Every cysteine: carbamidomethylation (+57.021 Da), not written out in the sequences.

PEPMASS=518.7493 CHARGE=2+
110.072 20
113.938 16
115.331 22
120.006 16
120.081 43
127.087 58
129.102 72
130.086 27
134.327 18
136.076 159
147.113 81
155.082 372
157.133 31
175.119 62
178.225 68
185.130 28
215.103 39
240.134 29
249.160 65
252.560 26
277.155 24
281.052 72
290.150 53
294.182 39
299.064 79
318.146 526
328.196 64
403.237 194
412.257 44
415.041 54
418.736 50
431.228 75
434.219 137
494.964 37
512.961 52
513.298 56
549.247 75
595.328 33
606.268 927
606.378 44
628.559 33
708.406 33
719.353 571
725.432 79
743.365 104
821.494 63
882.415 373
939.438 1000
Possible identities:
* PGYIGDQMR | 99%
Modifications: none | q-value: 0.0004 | Observed mass: 1035.484 Da | Order taken from the database: Q7-M8
Fragment assignments: y8 939.438, y5 606.268, y6 719.353, b3 318.146, y7 882.415, b2 155.082, a4 403.237, imm(Y) 136.076, y3 434.219, b4 431.228, y4 549.247, internal YI-CO 249.160, y1 175.119, a2 127.087, a3 290.150, internal YI 277.155

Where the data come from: Peptides were generated by digestion with trypsin. Instrument = Orbitrap Fusion Lumos; fragmentation = HCD.